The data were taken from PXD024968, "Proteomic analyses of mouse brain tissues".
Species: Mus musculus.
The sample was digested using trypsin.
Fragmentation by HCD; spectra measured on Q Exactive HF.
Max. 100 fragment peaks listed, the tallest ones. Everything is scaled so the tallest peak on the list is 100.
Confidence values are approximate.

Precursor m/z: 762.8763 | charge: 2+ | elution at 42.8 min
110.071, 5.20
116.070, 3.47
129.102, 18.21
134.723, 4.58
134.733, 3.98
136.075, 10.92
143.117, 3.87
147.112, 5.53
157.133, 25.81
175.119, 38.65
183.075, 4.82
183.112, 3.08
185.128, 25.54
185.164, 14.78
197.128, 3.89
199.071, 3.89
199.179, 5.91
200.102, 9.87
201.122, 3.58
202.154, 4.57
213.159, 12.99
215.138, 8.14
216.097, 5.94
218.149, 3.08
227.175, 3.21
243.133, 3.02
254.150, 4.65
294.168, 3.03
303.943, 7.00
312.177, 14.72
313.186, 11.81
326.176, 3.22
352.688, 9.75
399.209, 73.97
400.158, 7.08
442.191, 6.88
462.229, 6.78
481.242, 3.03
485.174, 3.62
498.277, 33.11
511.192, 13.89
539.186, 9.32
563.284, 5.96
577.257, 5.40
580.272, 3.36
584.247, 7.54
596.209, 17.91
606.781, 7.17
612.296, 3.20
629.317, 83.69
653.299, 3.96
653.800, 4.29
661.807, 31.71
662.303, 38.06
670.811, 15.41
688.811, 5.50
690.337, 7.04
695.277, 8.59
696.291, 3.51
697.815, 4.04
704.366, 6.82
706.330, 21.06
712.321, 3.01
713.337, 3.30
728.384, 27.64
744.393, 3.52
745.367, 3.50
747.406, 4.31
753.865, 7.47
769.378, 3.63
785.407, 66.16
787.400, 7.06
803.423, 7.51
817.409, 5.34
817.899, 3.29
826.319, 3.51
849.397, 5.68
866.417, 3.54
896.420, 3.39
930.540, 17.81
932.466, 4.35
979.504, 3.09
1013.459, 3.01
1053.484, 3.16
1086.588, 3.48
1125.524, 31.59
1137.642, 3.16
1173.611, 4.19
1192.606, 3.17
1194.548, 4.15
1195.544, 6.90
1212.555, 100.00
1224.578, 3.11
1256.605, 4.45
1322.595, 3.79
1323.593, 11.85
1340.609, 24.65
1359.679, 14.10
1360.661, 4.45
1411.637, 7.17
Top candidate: LAQSN[Ammonia-loss]GWGVMVSHR (prob. 70%)
Explained peaks: imm. H at 110.071, a2+ at 157.133, y1+ at 175.119, b2+ at 185.128, internal-AQ at 200.102, internal-QS at 216.097, y2-H2O+ at 294.168, y2+ at 312.177, b3+ at 313.186, y3+ at 399.209, y4+ at 498.277, y11++ at 606.781, y5-NH3+ at 612.296, y5+ at 629.317, y12-H2O++ at 661.807, y12-NH3++ at 662.303, y12++ at 670.811, y13-NH3++ at 697.815, y13++ at 706.330, y6+ at 728.384, precursor-H2O++ at 753.865, y7+ at 785.407, b9+ at 896.420, y10+ at 1125.524, y11-H2O+ at 1194.548, b12-H2O+ at 1195.544, y11+ at 1212.555, y12-H2O+ at 1322.595, y12-NH3+ at 1323.593, y12+ at 1340.609